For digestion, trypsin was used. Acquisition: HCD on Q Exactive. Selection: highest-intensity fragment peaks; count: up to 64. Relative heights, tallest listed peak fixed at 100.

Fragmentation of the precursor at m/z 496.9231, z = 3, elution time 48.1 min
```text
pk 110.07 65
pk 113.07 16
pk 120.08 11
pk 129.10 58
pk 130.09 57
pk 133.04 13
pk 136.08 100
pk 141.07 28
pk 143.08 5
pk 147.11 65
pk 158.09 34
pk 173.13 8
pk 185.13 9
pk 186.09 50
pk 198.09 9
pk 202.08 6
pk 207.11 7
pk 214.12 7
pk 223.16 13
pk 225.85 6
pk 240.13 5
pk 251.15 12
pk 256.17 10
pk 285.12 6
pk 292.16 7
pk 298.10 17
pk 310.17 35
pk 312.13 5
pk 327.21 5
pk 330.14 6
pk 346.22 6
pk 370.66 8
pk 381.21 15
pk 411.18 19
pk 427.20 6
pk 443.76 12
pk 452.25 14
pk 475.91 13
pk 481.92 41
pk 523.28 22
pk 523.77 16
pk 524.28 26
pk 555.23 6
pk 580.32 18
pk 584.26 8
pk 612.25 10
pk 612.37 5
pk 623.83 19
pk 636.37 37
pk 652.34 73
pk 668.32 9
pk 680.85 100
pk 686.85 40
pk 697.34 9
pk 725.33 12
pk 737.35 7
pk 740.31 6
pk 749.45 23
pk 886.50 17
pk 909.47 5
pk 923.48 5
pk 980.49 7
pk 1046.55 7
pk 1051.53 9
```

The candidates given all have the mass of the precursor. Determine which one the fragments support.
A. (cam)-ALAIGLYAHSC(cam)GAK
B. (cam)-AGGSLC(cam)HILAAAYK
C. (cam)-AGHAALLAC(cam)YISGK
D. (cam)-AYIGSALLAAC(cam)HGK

B, that is, (cam)-AGGSLC(cam)HILAAAYK.

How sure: strong
Annotation: 110.07 immonium H; 129.10 y1-H2O; 130.09 y1-NH3; 133.04 immonium C(cam); 136.08 immonium Y; 143.08 int(AA); 147.11 y1; 158.09 a2; 185.13 int(LA); 186.09 b2; 202.08 int(GGS); 214.12 int(AAA); 223.16 int(HI-CO); 251.15 int(HI); 256.17 int(LAA); 292.16 y2-H2O; 298.10 int(C(cam)H); 310.17 y2; 312.13 b4-H2O; 330.14 b4; 370.66 b7 2+; 381.21 y3; 411.18 int(LC(cam)H); 427.20 b8 2+; 443.76 y8 2+; 452.25 y4; 523.28 y5; 523.77 y9 2+; 580.32 y10 2+; 623.83 y11 2+; 636.37 y6; 652.34 y12 2+; 680.85 y13 2+; 740.31 b7; 749.45 y7; 886.50 y8; 1046.55 y9